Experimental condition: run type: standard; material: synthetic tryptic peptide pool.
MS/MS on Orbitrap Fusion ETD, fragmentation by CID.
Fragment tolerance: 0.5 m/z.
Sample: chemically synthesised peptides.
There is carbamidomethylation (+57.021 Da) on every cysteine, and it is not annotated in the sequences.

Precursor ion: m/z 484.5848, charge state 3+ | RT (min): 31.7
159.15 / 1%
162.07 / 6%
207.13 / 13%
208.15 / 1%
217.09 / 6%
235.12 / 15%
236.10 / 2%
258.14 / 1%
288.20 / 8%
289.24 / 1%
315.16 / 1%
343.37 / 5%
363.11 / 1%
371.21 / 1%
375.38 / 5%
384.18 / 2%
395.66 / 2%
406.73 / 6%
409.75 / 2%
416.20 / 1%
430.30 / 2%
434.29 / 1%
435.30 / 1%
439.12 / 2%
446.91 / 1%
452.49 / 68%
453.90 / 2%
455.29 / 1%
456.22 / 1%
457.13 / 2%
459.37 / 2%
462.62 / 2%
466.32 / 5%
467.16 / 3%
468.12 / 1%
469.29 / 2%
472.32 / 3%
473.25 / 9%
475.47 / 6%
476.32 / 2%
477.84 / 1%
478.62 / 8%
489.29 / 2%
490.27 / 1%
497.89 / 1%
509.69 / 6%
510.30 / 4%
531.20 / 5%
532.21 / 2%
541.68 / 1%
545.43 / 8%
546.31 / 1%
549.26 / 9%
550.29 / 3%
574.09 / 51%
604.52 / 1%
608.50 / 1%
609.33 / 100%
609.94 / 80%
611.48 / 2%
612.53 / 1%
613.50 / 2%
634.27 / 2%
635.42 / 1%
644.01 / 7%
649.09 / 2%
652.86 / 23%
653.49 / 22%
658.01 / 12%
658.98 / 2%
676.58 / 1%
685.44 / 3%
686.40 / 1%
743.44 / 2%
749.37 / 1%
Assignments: 343.37 is y(3) +APR | 395.66 is y(7)^2 | 452.49 is y(8)^2 +I | 545.43 is y(10)^2 +AD | 574.09 is y(11)^2 +G | 609.33 is y(12)^2 +A | 652.86 is y(13)^2 +S | 235.12 is b(2) +FS | 549.26 is b(6) | 409.75 is b(8)^2 +IR | 217.09 is b(2)-18 | 288.20 is b(3)-18 | 531.20 is b(6)-18 | 207.13 is a(2) | 478.62 is p-18^3 | 532.21 is b(6)-18 iso1 | 550.29 is b(6) iso1
Possible sequences:
  FSAGADIRGFSAPR (very strong)
Modified residues: none | Molecular formula: C64H98N20O19 | Calculated mass: 1450.7317 Da | Mass error: +0.6 ppm | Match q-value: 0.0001 | Order not fixed by the main ion series: A5-D6, G9-S11, A12-R14